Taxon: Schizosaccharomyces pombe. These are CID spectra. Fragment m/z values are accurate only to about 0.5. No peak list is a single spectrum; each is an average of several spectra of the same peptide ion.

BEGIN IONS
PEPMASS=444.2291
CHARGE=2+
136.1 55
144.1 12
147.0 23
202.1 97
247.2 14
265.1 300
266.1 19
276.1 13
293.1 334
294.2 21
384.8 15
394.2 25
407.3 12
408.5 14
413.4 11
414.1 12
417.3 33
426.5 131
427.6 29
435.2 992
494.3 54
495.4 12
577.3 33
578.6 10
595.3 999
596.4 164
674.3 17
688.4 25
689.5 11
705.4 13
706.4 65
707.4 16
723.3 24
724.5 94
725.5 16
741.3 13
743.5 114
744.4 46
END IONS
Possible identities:
1. YETSFLK: high
Modified residues: none
Elemental formula: C42H62N8O13
Theoretical neutral mass: 886.4436 Da
Bond coverage: 5 of 6
Protein match: Nuclear membrane organization protein apq12 (apq12, O94353)
Protein's organism: Schizosaccharomyces pombe
Annotated peaks:
147.0  y1
407.3  y3
494.3  y4
595.3  y5
724.5  y6
293.1  b2
394.2  b3
741.3  b6
577.3  y5-H2O
706.4  y6-H2O
723.3  b6-H2O
265.1  a2
435.2  precursor-H2O++
495.4  y4 iso1
596.4  y5 iso1
725.5  y6 iso1